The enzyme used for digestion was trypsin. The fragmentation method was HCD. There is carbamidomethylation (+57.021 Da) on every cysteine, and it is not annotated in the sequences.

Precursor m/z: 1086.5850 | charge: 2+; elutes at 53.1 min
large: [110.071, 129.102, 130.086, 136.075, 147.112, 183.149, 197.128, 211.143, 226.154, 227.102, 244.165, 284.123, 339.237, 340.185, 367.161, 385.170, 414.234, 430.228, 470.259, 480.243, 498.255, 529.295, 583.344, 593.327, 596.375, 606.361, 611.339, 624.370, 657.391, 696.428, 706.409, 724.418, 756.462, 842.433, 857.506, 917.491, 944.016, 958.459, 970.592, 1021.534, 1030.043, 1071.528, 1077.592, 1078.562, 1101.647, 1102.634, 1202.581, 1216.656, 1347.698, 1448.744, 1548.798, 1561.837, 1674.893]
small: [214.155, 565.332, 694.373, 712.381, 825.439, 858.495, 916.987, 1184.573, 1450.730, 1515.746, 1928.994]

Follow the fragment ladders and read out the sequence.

The precursor, m/z 1086.5850 with charge state 2+, has neutral mass 2171.155 Da.

Series: y; read from: C-terminus; start: water plus a proton (19.018):
y1 147.112: +128.094 = K
y2 244.165: +97.053 = P
y? 430.228: +186.063 = possibly W, or A + D, or E + G (order not shown)
y? 529.295: +99.067 = V
y? 657.391: +128.096 = K
y? 756.462: +99.071 = V
y? 857.506: +101.044 = T
y? 970.592: +113.086 = L/I
y? 1216.656: +246.064 = possibly D + M (order not shown)
y? 1347.698: +131.042 = M
y? 1448.744: +101.046 = T
y? 1561.837: +113.093 = L/I
Remainder from the last y ion to MH+: 610.33 = a stretch that the mass alone does not identify

b ladder (N-terminus first), start = proton (1.007):
b2 211.143: +210.136 = possibly L/I + P (order not shown)
b3 340.185: +129.042 = E
b5 498.255: +158.070 = possibly A + S, or G + T (order not shown)
b6 611.339: +113.084 = L/I
b7 724.418: +113.079 = L/I
b? 1071.528: +347.110 = a stretch that the mass alone does not identify
b? 1202.581: +131.053 = M
b? 1928.994: +726.413 = a stretch that the mass alone does not identify
The whole peptide (MH+ - H2O) lies 225.16 above the last b ion, matching possibly K + P (order not shown)

Given the precursor mass, the b ion at 1071.528 and the y ion at 1216.656 break bonds that are 115.01 apart: D

From these steps alone: [gap 210.136]E[gap 158.070]LLTMDMLTVKV[gap 186.063]PK. Mass does not tell L from I, so L stands for either.

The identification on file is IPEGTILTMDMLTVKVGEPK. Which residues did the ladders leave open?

IP accounts for the 210.136 gap (calc. 210.137).
GT accounts for the 158.070 gap (calc. 158.069).
GE accounts for the 186.063 gap (calc. 186.064).
The whole peptide comes to 2171.158 Da, against 2171.155 measured.

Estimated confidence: very strong
What each peak is: y1 at 147.11, y2 at 244.17, y4 at 430.23, y5 at 529.30, y6 at 657.39, y7 at 756.46, y8 at 857.51, y9 at 970.59, y11 at 1216.66, y12 at 1347.70, y13 at 1448.74, y14 at 1561.84, y15 at 1674.89, y17(2+) at 916.99, y19(2+) at 1030.04, b2 at 211.14, b3 at 340.19, b5 at 498.26, b6 at 611.34, b7 at 724.42, b10 at 1071.53, b11 at 1202.58, b18 at 1928.99, y1-18 at 129.10, y1-17 at 130.09, y2-18 at 226.15, y19-17(2+) at 1021.53, b5-18 at 480.24, b6-18 at 593.33, b7-18 at 706.41, b11-18 at 1184.57, a2 at 183.15, a5 at 470.26, a6 at 583.34, a7 at 696.43, p-18(2+) at 1077.59, int(PE) at 227.10, int(PEG) at 284.12, int(PEGT) at 385.17, int(KVGE) at 414.23, y17(2+) iso1 at 917.49